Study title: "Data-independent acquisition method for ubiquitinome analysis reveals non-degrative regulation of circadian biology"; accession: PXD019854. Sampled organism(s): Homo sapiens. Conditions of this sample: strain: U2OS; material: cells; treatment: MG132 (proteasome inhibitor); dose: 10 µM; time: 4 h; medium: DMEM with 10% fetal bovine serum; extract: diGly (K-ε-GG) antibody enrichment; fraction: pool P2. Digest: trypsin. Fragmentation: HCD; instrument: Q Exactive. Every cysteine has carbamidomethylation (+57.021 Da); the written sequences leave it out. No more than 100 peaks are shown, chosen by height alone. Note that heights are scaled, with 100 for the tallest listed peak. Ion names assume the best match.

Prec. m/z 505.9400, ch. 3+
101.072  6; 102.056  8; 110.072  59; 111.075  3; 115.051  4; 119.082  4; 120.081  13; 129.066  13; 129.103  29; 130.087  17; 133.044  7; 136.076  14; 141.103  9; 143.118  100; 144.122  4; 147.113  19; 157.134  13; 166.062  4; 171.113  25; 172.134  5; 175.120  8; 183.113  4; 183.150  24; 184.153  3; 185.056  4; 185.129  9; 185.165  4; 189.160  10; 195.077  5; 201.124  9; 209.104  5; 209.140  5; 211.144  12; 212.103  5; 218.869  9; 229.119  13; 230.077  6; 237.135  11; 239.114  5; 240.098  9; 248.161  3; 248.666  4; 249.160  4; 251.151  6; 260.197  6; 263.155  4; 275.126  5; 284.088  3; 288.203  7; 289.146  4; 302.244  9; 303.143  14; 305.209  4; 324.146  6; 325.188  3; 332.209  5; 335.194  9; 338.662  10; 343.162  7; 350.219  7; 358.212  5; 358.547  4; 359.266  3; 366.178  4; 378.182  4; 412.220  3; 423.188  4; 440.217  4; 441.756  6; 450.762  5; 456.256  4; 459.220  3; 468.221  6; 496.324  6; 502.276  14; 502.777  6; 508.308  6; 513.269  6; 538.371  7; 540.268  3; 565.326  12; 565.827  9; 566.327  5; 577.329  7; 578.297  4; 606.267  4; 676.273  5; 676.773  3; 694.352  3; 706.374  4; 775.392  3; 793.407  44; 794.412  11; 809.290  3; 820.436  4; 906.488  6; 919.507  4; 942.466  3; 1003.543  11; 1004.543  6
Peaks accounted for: 102.056 [immonium E] | 129.103 [y1-H2O] | 130.087 [y1-NH3] | 143.118 [a2] | 144.122 [a2 M+1] | 147.113 [y1] | 171.113 [b2] | 248.161 [y2] | 325.188 [internal NPI] | 335.194 [y3] | 343.162 [internal LDN] | 412.220 [internal NPIS] | 440.217 [internal LDNP] | 459.220 [internal SEK(+114.04)] | 502.276 [y8^2+] | 502.777 [y8^2+ M+1] | 513.269 [b5] | 577.329 [y4] | 706.374 [y5] | 775.392 [y6-H2O] | 793.407 [y6] | 794.412 [y6 M+1] | 906.488 [y7] | 1003.543 [y8] | 1004.543 [y8 M+1]
Possible identities: {"GLLDNPISEK(+114.04)STK": "confident"}
Mods: a diglycine remnant of ubiquitin on K10; Chemical formula: C64H110N18O24; Calculated mass: 1514.7940 Da; Precursor error: +2.7 ppm; Explained intensity: 40%; Backbone bonds with an ion: 9 of 12; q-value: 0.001; Protein match: Outer kinetochore KNL1 complex subunit KNL1 (KNL1, Q8NG31); Protein's organism: Homo sapiens; Observed mass: 1514.798 Da